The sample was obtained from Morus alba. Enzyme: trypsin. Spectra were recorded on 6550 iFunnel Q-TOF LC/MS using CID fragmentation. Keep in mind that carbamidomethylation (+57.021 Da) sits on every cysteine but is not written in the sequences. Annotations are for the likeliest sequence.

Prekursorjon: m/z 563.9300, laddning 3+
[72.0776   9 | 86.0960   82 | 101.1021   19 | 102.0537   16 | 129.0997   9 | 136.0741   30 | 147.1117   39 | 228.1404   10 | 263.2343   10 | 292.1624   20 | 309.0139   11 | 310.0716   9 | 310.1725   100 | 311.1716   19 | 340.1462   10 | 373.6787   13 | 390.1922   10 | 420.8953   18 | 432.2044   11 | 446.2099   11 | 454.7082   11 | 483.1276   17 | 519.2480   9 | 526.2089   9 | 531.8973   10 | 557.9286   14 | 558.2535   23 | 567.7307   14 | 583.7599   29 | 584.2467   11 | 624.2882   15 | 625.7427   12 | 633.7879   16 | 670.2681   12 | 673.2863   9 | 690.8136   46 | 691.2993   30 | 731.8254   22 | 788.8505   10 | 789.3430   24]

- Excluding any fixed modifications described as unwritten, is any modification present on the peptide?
  The answer is no.

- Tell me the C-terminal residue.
  Lysine, written K.

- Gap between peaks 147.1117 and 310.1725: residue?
  Spacing 163.0608 -> tyrosine (Y), residue mass 163.0633.

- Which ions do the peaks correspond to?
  [(147.1117, "y1"), (310.1725, "y2"), (731.8254, "y11²⁺"), (788.8505, "y12²⁺"), (390.1922, "b6²⁺"), (454.7082, "b7²⁺"), (583.7599, "b9²⁺"), (690.8136, "b11²⁺"), (292.1624, "y2-H2O"), (446.2099, "b7-NH3²⁺"), (624.2882, "b10-H2O²⁺"), (557.9286, "prec-H2O³⁺"), (558.2535, "prec-NH3³⁺"), (86.0960, "immonium L/I"), (102.0537, "immonium E"), (136.0741, "immonium Y")]

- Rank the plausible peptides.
    LNHREEEEEVDYK | confident